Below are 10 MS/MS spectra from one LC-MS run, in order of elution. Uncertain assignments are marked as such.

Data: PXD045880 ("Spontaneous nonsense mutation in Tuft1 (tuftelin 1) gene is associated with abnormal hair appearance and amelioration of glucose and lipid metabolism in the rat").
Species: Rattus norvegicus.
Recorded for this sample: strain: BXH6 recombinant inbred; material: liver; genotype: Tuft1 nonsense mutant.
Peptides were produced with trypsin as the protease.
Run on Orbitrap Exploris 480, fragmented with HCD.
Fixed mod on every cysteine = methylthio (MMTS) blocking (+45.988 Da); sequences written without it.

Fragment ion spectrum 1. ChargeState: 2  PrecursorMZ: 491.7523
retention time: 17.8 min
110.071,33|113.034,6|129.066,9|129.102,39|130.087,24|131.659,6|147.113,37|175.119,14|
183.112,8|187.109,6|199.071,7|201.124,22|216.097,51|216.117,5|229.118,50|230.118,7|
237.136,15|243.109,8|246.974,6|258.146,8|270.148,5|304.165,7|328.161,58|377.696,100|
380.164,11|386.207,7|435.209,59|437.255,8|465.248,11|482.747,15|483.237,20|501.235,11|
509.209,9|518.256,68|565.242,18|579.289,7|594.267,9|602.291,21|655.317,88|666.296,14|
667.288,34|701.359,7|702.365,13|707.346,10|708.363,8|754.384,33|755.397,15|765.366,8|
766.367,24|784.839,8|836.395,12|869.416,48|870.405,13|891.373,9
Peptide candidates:
- LDVHNQEK (99%)
Modifications: none
Chemical formula: C41H67N13O15
Bond coverage: 7 of 7
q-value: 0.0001
Peak assignments: Imm-H at 110.071 | y1-H2O+ at 129.102 | y1-NH3+ at 130.087 | y1+ at 147.113 | a2+ at 201.124 | b2+ at 229.118 | b2+ M+1 at 230.118 | int(VH) at 237.136 | int(NQ) at 243.109 | y2-H2O+ at 258.146 | y5++ at 328.161 | y6++ at 377.696 | int(HNQ) at 380.164 | y3-H2O+ at 386.207 | y7++ at 435.209 | b4+ at 465.248 | prec-H2O++ at 482.747 | prec-NH3++ at 483.237 | y4-NH3+ at 501.235 | int(HNQE) at 509.209 | y4+ at 518.256 | b5+ at 579.289 | y5+ at 655.317 | b6+ at 707.346 | y6+ at 754.384 | b7+ at 836.395 | y7+ at 869.416

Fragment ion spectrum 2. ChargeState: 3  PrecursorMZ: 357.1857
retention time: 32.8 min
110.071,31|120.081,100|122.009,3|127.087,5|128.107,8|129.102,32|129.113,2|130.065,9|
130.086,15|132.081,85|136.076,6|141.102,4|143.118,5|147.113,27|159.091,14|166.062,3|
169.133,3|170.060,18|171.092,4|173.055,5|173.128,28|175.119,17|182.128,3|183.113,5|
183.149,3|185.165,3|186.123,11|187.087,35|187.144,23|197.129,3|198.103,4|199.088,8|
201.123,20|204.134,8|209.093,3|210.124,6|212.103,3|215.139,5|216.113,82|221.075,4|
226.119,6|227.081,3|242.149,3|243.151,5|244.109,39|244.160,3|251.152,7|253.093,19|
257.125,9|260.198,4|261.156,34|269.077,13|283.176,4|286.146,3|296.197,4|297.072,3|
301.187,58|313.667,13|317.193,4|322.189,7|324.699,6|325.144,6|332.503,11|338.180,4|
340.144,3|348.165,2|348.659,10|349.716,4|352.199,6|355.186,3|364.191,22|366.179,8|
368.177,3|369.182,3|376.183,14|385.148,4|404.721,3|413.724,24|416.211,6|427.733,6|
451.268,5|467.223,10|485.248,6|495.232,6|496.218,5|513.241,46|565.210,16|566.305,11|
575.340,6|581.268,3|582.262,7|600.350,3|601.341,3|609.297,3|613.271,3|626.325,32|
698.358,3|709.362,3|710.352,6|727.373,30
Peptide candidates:
- GWVTIHDNK (99%)
Modifications: none
Chemical formula: C48H72N14O14
Bond coverage: 8 of 8
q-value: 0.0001
Peak assignments: Imm-H at 110.071 | y1-H2O+ at 129.102 | y1-NH3+ at 130.086 | y1+ at 147.113 | Imm-W at 159.091 | a2+ at 216.113 | b2+ at 244.109 | y4++ at 257.125 | y2+ at 261.156 | y5++ at 313.667 | y8+++ at 338.180 | int(TIH) at 352.199 | y6-H2O++ at 355.186 | y6++ at 364.191 | int(IHD) at 366.179 | y3+ at 376.183 | y7-H2O++ at 404.721 | y7++ at 413.724 | int(VTIH) at 451.268 | int(TIHD) at 467.223 | y4-H2O+ at 495.232 | y4-NH3+ at 496.218 | y4+ at 513.241 | y5-NH3+ at 609.297 | y5+ at 626.325 | y6-H2O+ at 709.362 | y6-NH3+ at 710.352 | y6+ at 727.373

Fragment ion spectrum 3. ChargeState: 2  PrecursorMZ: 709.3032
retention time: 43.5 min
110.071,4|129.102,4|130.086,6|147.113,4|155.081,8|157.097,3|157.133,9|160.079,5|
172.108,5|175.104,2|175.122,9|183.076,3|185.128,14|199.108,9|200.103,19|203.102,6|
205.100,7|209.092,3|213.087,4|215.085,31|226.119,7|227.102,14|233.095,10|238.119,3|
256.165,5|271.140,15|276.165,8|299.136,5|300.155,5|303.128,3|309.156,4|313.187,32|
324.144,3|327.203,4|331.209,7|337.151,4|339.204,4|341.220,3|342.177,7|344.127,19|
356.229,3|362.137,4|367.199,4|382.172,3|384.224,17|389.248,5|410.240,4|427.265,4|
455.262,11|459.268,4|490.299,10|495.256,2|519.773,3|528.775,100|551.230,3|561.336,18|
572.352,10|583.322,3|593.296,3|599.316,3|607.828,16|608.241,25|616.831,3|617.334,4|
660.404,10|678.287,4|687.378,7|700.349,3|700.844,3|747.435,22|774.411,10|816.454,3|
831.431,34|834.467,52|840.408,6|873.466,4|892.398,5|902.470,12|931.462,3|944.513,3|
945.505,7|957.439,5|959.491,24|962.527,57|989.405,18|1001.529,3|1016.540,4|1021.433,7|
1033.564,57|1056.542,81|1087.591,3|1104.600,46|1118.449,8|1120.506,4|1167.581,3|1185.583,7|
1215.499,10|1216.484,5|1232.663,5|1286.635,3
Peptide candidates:
- TTPECGSTGYVEK (90%)
Modifications: only the fixed ones
Chemical formula: C58H92N14O23S2
Bond coverage: 5 of 12
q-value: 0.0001
Peak assignments: y1-H2O+ at 129.102 | y1-NH3+ at 130.086 | y1+ at 147.113 | b2+ at 203.102 | b3+ at 300.155 | y8+ at 840.408 | y9+ at 989.405 | y10+ at 1118.449 | y11+ at 1215.499

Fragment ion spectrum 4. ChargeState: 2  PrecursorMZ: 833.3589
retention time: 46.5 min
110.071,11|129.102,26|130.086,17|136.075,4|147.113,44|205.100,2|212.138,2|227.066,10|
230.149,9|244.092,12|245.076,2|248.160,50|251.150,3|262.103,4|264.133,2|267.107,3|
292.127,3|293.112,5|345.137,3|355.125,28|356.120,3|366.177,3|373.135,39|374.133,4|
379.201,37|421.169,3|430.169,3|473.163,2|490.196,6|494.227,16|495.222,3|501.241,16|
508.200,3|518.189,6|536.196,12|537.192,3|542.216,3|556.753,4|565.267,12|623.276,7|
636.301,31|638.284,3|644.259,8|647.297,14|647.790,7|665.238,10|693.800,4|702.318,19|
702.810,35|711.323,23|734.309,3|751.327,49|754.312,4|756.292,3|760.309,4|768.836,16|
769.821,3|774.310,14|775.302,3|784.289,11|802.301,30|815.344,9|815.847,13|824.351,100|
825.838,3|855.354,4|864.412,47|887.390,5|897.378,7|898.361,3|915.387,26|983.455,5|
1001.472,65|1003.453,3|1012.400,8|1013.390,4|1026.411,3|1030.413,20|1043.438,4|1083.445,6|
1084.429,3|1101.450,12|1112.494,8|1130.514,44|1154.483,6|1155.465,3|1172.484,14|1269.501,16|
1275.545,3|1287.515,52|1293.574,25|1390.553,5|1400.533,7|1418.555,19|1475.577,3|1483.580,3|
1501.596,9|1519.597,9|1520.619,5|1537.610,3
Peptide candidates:
- EDQYEHLDAADMTK (99%)
Modifications: none
Chemical formula: C69H104N18O28S
Bond coverage: 13 of 13
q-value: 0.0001
Peak assignments: Imm-H at 110.071 | y1-H2O+ at 129.102 | y1-NH3+ at 130.086 | Imm-Y at 136.075 | y1+ at 147.113 | b2-H2O+ at 227.066 | y2-H2O+ at 230.149 | int(DQ) at 244.092 | b2+ at 245.076 | y2+ at 248.160 | int(HL) at 251.150 | int(QY-CO) at 264.133 | int(EH) at 267.107 | int(QY) at 292.127 | int(YE) at 293.112 | a3+ at 345.137 | b3-H2O+ at 355.125 | int(HLD) at 366.177 | b3+ at 373.135 | y3+ at 379.201 | int(QYE) at 421.169 | int(YEH) at 430.169 | y4+ at 494.227 | int(EHLD) at 495.222 | y9++ at 501.241 | a4+ at 508.200 | b4-H2O+ at 518.189 | b4+ at 536.196 | b9-H2O++ at 542.216 | y10-H2O++ at 556.753 | y5+ at 565.267 | y6+ at 636.301 | y11-H2O++ at 638.284 | b11++ at 644.259 | y11++ at 647.297 | b5+ at 665.238 | y12-H2O++ at 702.318 | y12-NH3++ at 702.810 | y12++ at 711.323 | y7-NH3+ at 734.309 | y7+ at 751.327 | b13++ at 760.309 | y13++ at 768.836 | a6+ at 774.310 | b6-H2O+ at 784.289 | b6+ at 802.301 | prec-H2O++ at 824.351 | y8+ at 864.412 | a7+ at 887.390 | b7-H2O+ at 897.378 | b7-NH3+ at 898.361 | b7+ at 915.387 | y9-H2O+ at 983.455 | y9+ at 1001.472 | b8-H2O+ at 1012.400 | b8-NH3+ at 1013.390 | b8+ at 1030.413 | b9-H2O+ at 1083.445 | b9-NH3+ at 1084.429 | b9+ at 1101.450 | y10-H2O+ at 1112.494 | y10+ at 1130.514 | b10-H2O+ at 1154.483 | b10-NH3+ at 1155.465 | b10+ at 1172.484 | b11-H2O+ at 1269.501 | b11+ at 1287.515 | y11+ at 1293.574 | a12+ at 1390.553 | b12-H2O+ at 1400.533 | b12+ at 1418.555 | b13-H2O+ at 1501.596 | b13+ at 1519.597

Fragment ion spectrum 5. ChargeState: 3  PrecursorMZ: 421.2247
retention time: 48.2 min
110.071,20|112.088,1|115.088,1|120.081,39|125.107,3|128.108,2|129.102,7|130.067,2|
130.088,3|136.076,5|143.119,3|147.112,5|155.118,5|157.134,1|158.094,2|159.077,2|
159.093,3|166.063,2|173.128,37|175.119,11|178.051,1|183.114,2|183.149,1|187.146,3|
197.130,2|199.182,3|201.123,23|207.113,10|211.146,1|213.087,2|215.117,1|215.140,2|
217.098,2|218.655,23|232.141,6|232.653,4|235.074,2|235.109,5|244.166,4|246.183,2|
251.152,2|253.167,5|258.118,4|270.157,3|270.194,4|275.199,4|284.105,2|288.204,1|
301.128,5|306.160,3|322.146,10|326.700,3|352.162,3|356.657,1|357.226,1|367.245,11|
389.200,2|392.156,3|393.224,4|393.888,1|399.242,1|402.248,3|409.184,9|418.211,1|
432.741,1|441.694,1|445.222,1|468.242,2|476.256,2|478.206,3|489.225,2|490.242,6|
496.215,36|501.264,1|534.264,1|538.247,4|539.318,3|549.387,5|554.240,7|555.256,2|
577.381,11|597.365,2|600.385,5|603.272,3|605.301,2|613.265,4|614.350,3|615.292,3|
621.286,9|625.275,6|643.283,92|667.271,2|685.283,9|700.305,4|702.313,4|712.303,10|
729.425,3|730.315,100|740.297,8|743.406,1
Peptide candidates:
- LRPPIMTM(ox)MR (60%)
- LRPPIM(ox)TMMR (25%)
Localization is not certain.
Peak assignments, taking the likeliest candidate: Imm-R-NH3 at 112.088 | y1-NH3+ at 158.094 | y1+ at 175.119 | b4++ at 232.653 | b2-NH3+ at 253.167 | b2+ at 270.194 | y2+ at 306.160 | b3+ at 367.245 | y3-CH4SO+ at 389.200 | y4-CH4SO+ at 490.242 | a5+ at 549.387 | y4+ at 554.240 | b5+ at 577.381 | y5-CH4SO+ at 621.286 | y5-H2O+ at 667.271 | y5+ at 685.283

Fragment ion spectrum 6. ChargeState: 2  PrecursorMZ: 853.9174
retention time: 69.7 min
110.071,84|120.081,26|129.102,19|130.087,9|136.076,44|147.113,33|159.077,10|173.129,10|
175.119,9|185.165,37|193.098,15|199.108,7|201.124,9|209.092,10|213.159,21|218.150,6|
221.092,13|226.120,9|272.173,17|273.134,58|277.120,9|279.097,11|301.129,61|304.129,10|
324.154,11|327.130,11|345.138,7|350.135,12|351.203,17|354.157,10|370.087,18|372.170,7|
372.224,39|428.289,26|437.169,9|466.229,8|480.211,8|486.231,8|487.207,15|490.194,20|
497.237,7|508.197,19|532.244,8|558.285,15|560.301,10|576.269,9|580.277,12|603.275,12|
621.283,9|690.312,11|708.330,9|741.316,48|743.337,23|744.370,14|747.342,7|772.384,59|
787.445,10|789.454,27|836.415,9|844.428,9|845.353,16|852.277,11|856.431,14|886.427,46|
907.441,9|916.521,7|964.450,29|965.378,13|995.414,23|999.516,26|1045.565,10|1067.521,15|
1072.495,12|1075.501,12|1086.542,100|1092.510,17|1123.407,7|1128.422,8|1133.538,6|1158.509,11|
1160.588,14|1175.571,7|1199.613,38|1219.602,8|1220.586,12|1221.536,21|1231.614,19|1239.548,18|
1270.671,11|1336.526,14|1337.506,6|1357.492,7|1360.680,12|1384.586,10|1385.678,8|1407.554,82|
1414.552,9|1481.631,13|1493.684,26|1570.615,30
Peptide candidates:
- GTYDAISLNPDNAVEK (99%)
Modifications: none
Chemical formula: C73H115N19O28
Bond coverage: 10 of 15
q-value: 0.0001
Peak assignments: y1-H2O+ at 129.102 | y1-NH3+ at 130.087 | Imm-Y at 136.076 | y1+ at 147.113 | b2+ at 159.077 | b3-H2O+ at 304.129 | int(NPD) at 327.130 | int(YDA) at 350.135 | b4+ at 437.169 | a5+ at 480.211 | b5-H2O+ at 490.194 | int(PDNAV) at 497.237 | b5+ at 508.197 | y5+ at 560.301 | b6-H2O+ at 603.275 | b6+ at 621.283 | b7-H2O+ at 690.312 | b7+ at 708.330 | y7+ at 772.384 | y8+ at 886.427 | y9+ at 999.516 | y10+ at 1086.542 | y11+ at 1199.613 | y12+ at 1270.671 | y13+ at 1385.678

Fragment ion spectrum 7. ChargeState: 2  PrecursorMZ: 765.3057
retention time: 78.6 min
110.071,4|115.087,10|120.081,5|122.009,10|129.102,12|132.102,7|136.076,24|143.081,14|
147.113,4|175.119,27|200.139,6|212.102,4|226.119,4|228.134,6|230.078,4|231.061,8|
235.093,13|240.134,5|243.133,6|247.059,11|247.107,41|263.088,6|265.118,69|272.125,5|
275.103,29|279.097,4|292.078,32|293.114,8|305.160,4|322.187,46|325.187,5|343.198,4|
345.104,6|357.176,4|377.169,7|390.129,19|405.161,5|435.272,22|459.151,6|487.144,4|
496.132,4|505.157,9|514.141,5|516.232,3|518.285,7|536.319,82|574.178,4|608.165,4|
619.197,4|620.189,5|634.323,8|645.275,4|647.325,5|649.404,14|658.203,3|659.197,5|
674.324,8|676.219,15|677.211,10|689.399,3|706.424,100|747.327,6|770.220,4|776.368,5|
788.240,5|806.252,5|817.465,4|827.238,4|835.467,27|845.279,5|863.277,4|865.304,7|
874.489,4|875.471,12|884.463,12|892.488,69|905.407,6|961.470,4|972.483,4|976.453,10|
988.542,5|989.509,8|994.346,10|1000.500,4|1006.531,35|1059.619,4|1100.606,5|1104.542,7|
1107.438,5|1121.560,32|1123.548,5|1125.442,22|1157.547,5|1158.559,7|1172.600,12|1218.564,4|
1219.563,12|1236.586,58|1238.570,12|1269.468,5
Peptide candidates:
- AACICAEEEKEEL (90%)
Modifications: only the fixed ones
Chemical formula: C60H100N14O24S4
Bond coverage: 10 of 12
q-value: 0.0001
Peak assignments: a2+ at 115.087 | y1+ at 132.102 | b2+ at 143.081 | y2-H2O+ at 243.133 | b3+ at 292.078 | a4+ at 377.169 | b4+ at 405.161 | y4+ at 518.285 | y5+ at 647.325 | y6+ at 776.368 | y7+ at 905.407 | y8+ at 976.453 | y9-H2O+ at 1107.438 | y9+ at 1125.442 | b11+ at 1269.468

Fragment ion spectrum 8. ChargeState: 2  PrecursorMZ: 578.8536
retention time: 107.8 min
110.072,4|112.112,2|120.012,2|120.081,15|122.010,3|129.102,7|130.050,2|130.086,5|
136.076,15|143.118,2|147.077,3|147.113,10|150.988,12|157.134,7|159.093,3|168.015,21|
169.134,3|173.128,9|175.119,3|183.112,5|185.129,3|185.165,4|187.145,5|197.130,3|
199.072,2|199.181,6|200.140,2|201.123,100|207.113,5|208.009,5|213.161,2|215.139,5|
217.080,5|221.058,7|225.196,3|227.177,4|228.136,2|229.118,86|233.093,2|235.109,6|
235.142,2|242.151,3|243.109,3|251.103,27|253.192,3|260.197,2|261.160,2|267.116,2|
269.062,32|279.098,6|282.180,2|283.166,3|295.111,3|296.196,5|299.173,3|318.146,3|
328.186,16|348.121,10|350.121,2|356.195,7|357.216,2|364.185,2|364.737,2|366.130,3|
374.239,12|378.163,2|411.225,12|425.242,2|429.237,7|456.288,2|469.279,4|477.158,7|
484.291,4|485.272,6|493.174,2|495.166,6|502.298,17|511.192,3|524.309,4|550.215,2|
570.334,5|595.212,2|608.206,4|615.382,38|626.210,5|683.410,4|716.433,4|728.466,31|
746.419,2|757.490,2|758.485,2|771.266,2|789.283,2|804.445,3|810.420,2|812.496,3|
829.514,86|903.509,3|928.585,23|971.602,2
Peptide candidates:
- DLVTLIQNIK (99%)
Modifications: none
Chemical formula: C52H93N13O16
Bond coverage: 8 of 9
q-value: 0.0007
Peak assignments: y1-H2O+ at 129.102 | y1-NH3+ at 130.086 | y1+ at 147.113 | int(LV-CO) at 185.165 | int(TL-CO) at 187.145 | int(TL-H2O) at 197.130 | int(LI-CO) at 199.181 | int(NI-CO) at 200.140 | a2+ at 201.123 | int(LV) at 213.161 | int(TL) at 215.139 | int(LI) at 227.177 | int(NI) at 228.136 | b2+ at 229.118 | int(IQ) at 242.151 | int(QN) at 243.109 | y2+ at 260.197 | b3+ at 328.186 | int(IQN) at 356.195 | y3-NH3+ at 357.216 | y6++ at 364.737 | y3+ at 374.239 | b4-H2O+ at 411.225 | b4+ at 429.237 | int(LIQN) at 469.279 | y4-H2O+ at 484.291 | y4-NH3+ at 485.272 | y4+ at 502.298 | b5-H2O+ at 524.309 | prec-NH3++ at 570.334 | y5+ at 615.382 | y6+ at 728.466 | y7+ at 829.514 | y8+ at 928.585

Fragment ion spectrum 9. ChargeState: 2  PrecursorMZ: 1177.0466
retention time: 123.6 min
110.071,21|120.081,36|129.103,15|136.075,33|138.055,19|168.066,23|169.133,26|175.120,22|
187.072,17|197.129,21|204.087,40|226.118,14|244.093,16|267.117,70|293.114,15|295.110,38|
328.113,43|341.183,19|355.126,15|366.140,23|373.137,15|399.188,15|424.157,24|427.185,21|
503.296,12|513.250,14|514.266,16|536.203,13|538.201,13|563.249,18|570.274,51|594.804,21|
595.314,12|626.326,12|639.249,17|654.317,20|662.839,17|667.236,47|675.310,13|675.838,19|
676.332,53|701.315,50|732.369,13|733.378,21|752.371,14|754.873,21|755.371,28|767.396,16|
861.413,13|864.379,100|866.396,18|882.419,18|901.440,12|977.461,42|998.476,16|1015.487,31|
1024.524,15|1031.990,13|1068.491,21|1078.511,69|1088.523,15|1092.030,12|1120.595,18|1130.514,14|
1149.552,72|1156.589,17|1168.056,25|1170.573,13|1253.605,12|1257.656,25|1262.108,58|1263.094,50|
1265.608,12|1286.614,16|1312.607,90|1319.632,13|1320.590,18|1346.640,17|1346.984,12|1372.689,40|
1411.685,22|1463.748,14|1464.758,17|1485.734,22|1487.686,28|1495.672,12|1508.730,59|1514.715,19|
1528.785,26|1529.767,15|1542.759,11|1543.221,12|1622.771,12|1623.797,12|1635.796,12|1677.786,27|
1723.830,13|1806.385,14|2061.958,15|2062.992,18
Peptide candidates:
- ASFQELCGVDHFDIIENLTR (90%)
Modifications: only the fixed ones
Chemical formula: C102H157N27O33S2
Bond coverage: 8 of 19
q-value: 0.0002
Peak assignments: Imm-H at 110.071 | Imm-F at 120.081 | y1+ at 175.120 | y4+ at 503.296 | b5+ at 563.249 | b6+ at 676.332 | y17-H2O++ at 1015.487 | y9+ at 1120.595 | prec-H2O++ at 1168.056 | y10+ at 1257.656 | y11+ at 1372.689 | y13+ at 1528.785 | y14+ at 1677.786

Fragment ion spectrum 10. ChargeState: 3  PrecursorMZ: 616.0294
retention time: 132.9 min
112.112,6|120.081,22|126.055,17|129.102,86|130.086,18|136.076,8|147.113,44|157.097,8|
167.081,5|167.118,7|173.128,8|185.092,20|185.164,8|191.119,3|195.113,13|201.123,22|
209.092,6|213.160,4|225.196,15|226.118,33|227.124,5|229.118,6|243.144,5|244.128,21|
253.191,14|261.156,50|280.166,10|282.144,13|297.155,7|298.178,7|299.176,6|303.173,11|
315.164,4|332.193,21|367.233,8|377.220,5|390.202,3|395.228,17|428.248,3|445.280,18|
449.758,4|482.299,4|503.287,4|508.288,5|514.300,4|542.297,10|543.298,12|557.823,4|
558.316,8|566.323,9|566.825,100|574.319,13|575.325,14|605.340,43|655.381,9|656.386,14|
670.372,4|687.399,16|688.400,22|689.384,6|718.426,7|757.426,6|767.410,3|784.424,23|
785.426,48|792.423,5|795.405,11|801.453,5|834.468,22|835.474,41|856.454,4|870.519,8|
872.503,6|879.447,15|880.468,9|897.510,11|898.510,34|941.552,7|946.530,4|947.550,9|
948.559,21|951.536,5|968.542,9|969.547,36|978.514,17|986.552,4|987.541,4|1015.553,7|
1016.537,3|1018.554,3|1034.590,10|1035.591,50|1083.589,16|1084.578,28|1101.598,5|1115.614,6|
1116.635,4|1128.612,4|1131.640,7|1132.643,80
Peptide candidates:
- VLSSIISSLDLLPYGLR (90%)
Modifications: none
Chemical formula: C85H144N20O25
Bond coverage: 6 of 16
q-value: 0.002
Peak assignments: Imm-Y at 136.076 | a2+ at 185.164 | b2+ at 213.160 | y5++ at 303.173 | b5-H2O+ at 482.299 | y4+ at 508.288 | y5+ at 605.340 | y6+ at 718.426 | y8+ at 946.530 | b10+ at 1015.553